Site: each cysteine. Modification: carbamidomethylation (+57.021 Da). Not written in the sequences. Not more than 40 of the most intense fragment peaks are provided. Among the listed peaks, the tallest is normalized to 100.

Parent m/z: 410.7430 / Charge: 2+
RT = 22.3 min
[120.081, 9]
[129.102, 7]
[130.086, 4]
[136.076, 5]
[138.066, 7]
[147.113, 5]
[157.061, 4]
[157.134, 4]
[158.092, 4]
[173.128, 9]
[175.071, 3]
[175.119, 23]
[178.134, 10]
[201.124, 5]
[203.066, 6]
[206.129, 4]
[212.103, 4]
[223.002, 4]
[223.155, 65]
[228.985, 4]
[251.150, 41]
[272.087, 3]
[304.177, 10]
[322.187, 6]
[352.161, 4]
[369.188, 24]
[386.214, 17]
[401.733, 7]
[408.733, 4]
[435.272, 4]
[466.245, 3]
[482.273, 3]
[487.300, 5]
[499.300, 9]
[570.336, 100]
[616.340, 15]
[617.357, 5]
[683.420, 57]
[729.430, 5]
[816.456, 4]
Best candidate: HLALPNR
Confidence: very high, 99%
Also possible: none found
Formula: C36H61N13O9 | Calculated mass: 819.4715 Da | Error: -0.1 ppm | Intensity explained: 73% | Bond coverage: 5 of 6 | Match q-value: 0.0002 | Precursor neutral mass: 819.471 Da | Residues whose order the peaks leave open: P5-N6
Peak labels:
y_1-NH3	158.092
y_1	175.119
int(PN)	212.103
a_2	223.155
b_2	251.150
b_3-H2O	304.177
b_3	322.187
y_3-NH3	369.188
y_3	386.214
precursor-H2O 2+	401.733
b_4	435.272
y_4-NH3	482.273
y_4	499.300
y_5	570.336
y_6	683.420

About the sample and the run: The sample: organism: Metallosphaera javensis; material: whole cells; treatment: none (host monoculture). Protease for the digest: trypsin. Instrument = Orbitrap Exploris 480; fragmentation = HCD.